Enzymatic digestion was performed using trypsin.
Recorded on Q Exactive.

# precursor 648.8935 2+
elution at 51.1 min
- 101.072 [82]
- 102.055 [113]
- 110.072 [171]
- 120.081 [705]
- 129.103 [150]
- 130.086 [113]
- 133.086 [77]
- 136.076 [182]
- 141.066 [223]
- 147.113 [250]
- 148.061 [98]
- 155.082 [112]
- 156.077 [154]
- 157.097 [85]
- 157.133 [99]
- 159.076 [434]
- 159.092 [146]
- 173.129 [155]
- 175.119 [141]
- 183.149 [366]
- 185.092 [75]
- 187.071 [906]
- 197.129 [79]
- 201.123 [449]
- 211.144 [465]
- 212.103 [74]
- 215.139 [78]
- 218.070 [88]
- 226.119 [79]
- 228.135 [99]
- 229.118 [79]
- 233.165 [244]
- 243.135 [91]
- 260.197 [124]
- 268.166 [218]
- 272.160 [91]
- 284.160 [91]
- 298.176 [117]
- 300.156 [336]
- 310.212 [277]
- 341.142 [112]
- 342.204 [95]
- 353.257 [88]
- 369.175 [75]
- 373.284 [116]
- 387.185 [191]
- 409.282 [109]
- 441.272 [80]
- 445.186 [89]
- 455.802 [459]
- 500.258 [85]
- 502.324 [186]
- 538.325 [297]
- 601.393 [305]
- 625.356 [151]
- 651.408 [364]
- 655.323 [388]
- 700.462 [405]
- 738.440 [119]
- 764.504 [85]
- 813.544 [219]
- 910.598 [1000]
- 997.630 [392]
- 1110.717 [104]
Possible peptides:
- GELSPLVVELIK	very high
Mods: none | Formula: C60H105N13O18 | Mass error: +1.8 ppm | Measured neutral mass: 1295.772 Da | Order taken from the database: G1-E2
Assigned peaks:
147.11 y1
260.20 y2
373.28 y3
502.32 y4
601.39 y5
700.46 y6
813.54 y7
910.60 y8
455.80 y8++
997.63 y9
1110.72 y10
187.07 b2
300.16 b3
387.19 b4
129.10 y1-H2O
130.09 y1-NH3
369.18 b4-H2O
159.08 a2
272.16 a3
157.10 SP-CO internal
173.13 LS-CO internal
183.15 PL-CO internal
185.09 SP internal
201.12 LS internal
211.14 PL internal
215.14 EL-CO internal
229.12 VE internal
243.14 EL internal
298.18 LSP internal
310.21 PLV internal
342.20 VEL internal
409.28 PLVV internal
441.27 LVVE internal
538.33 PLVVE internal
651.41 PLVVEL internal
102.06 imm E